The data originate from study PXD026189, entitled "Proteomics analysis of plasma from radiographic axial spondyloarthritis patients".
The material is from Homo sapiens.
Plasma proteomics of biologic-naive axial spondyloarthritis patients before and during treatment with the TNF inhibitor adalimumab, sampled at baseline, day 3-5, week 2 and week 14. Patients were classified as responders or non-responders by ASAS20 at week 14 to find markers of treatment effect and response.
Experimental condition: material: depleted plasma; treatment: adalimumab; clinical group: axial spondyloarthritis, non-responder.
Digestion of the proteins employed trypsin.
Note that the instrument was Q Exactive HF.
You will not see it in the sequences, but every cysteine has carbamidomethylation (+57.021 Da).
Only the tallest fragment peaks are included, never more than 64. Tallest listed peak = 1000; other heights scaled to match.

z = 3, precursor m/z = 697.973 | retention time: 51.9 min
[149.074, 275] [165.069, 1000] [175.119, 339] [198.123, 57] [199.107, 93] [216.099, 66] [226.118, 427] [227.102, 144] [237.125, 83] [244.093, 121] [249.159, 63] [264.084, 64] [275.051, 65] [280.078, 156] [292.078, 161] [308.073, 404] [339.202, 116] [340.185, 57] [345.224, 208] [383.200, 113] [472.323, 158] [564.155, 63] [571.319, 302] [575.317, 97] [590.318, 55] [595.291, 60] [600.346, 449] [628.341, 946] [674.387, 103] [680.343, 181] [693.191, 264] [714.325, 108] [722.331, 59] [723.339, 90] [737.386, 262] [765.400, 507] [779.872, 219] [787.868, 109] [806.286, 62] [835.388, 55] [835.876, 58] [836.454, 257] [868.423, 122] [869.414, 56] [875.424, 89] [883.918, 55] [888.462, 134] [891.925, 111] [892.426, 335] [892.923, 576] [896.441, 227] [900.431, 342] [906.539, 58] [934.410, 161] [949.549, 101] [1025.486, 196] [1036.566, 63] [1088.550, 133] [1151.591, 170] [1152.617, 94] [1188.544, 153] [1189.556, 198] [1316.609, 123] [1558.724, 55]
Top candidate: M[+15.9949]CPQLQ[+0.9840]QYEMHGPEGLR as its M+1 isotope
Probability correct: 85%
Runners-up: other (confidence 15%)
Mods: oxidation on M1 and deamidation on Q6; Calculated mass: 2089.9020 Da; Intensity explained: 45%; Precursor neutral mass: 2090.897 Da (M+1 peak); Order taken from the database: M1-C2, P3-Q4, L5-Q6, P13-E14, G15-L16
Peaks accounted for: 628.341 y6; 892.923 y15++ 13C; 765.400 y7; 308.073 b2; 175.119 y1; 892.426 y15++; 571.319 y5; 896.441 y8; 779.872 y13++; 345.224 y3; 1189.556 y10 13C; 1025.486 y9; 280.078 a2; 1188.544 y10; 1316.609 y11; 339.202 int(PQL); 383.200 y7++; 714.325 y12-H2O++; 883.918 y15-NH3++; 835.388 y14-NH3++; 1558.724 y13